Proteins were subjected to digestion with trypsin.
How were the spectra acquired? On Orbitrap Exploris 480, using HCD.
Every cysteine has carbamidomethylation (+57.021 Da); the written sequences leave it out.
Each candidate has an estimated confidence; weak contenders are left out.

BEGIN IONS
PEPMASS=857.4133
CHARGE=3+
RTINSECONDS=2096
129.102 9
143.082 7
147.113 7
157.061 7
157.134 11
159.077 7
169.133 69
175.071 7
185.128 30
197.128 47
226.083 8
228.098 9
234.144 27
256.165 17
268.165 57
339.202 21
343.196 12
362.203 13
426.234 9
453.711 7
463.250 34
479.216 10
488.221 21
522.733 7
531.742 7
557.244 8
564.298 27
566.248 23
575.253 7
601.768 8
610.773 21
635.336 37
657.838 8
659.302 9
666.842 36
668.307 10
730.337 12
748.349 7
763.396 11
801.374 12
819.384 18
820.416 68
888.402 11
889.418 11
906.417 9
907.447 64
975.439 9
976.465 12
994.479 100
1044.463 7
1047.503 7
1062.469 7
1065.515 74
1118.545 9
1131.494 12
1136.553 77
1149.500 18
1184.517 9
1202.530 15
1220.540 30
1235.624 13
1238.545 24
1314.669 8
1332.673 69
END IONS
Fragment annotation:
y1 +K 147.113
y2 +S 234.144
y3 +Q 362.203
y4 +T 463.250
y5 +T 564.298
y6 +A 635.336
y7 +Q 763.396
y8 +G 820.416
y9 +S 907.447
y10 +S 994.479
y11 +A 1065.515
y12 +A 1136.553
y13 +V 1235.624
y14 +P 1332.673
y14(2+) 666.842
b2 +LA 185.128
b3 +A 256.165
b4 +S 343.196
b9 748.349
b10 +A 819.384
b11 +S 906.417
b15 1238.545
y1-18 129.102
y10-18 976.465
y11-18 1047.503
y12-18 1118.545
y14-18 1314.669
y14-18(2+) 657.838
b9-18 730.337
b10-18 801.374
b11-18 888.402
b12-18 975.439
b13-18 1062.469
b14-18 1149.500
b15-18 1220.540
a2 157.134
internal-AA 143.082
internal-SS-18 157.061
internal-AS 159.077
internal-PV-28 169.133
internal-SS 175.071
internal-PV 197.128
internal-APV 268.165
internal-APVA 339.202
internal-PVAAS 426.234
Ranked matches:
* LAASSGSSSASSSSAPVAASSGQATTQSK (0.99)
Mods: none
Formula: C101H172N32O46
Calculated mass: 2569.2103 Da
Precursor error: +3.0 ppm
Matched intensity: 85%
Backbone bonds with an ion: 20 of 28
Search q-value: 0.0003
Measured neutral mass: 2569.218 Da
Specificity: one end was not made by the enzyme
Residues the ladder does not order: L1-A2, S5-S9, S12-A15